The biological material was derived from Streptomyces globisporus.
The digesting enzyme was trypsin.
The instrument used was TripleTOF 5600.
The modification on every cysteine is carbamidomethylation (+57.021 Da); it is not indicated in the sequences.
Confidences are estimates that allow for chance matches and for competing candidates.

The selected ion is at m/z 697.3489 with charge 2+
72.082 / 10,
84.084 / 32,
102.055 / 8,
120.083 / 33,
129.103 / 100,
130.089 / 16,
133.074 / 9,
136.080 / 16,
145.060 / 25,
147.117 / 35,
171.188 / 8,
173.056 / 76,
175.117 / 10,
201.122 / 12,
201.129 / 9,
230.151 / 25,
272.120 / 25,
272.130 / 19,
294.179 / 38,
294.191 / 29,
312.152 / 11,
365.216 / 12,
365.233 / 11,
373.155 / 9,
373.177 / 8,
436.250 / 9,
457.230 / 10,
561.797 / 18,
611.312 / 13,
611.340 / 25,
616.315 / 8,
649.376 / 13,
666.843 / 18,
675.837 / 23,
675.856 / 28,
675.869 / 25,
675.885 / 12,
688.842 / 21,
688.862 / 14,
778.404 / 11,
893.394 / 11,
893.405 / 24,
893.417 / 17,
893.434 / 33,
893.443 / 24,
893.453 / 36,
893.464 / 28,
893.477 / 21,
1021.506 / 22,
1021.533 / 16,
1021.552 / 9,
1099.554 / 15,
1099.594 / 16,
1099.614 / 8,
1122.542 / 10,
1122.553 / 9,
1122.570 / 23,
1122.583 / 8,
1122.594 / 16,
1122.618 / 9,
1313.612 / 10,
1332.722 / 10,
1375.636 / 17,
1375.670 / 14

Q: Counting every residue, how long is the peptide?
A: 12 residues in total.

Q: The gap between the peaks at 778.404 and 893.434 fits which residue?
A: Subtraction gives 115.030, which matches the residue mass of aspartate (D) (115.027).

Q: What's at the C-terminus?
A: K, that is, lysine.

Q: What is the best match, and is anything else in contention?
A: (carb)-EVTKDEVNAAFK (fairly confident, 90%)

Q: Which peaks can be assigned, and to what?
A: Imm-V at 72.08 | Imm-E at 102.06 | Imm-F at 120.08 | y1-H2O at 129.10 | a1 at 145.06 | b1 at 173.06 | b2 at 272.12 | y2 at 294.18 | y3 at 365.22 | b3 at 373.18 | y4 at 436.25 | y10²⁺ at 561.80 | y6 at 649.38 | parent-NH3²⁺ at 688.84 | y7 at 778.40 | y8 at 893.43 | y9 at 1021.53 | y10 at 1122.58

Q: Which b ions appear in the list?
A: b1, b2 and b3.

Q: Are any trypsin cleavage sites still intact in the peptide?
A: 1 altogether: after K4.

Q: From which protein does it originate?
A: NAD-dependent glyceraldehyde-3-phosphate dehydrogenase (EC) (SGL43_04840, A0ABN8VAE4), residues 252 to 263; number of other genes with the same peptide: 1.

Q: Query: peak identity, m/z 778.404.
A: The identity of the m/z 778.404 peak is y7: the last 7 residues (EVNAAFK), charge 1+.